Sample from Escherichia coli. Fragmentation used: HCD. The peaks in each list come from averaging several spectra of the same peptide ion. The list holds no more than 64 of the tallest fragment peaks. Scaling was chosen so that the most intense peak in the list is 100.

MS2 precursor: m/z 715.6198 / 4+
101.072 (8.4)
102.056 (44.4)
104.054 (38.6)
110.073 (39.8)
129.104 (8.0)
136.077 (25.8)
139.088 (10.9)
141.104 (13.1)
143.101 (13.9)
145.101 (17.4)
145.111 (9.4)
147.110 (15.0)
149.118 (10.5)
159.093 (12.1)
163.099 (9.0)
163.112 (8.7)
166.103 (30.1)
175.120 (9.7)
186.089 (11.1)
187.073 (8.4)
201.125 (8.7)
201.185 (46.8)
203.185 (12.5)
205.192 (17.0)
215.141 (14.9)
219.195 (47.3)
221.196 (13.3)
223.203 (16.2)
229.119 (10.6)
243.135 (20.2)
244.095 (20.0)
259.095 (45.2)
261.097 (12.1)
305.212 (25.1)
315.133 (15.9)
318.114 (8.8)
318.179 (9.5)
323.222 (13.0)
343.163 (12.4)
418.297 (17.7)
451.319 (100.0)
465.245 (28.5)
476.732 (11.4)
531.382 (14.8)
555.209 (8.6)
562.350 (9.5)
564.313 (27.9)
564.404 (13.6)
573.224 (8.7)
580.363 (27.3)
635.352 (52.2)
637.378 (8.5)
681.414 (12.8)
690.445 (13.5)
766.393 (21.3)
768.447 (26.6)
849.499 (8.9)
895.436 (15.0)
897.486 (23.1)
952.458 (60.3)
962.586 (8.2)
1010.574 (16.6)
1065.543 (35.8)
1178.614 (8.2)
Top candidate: (+304.21)-C(+57.02)VAMEGLIEEANEVIESTEK(+304.21) - very strong
Calculated mass: 2858.4503 Da; Backbone bonds with an ion: 13 of 19; Protein match: Protein YciF (yciF, P21362); Protein positions: 75-94; Protein's organism: Escherichia coli
Peak annotations: y1 (451.32); b6 (952.46); b3 (635.35); immonium E (102.06); immonium M (104.05); b7 (1065.54); b1 (465.25); b2 (564.31); y2 (580.36); y4 (768.45); intact tag (305.21); y5 (897.49); b4 (766.39); y6 (1010.57); internal-EAN (315.13); b5 (895.44); y3 (681.41); internal-NEV (343.16); y2-H2O (562.35); internal-MEG (318.11)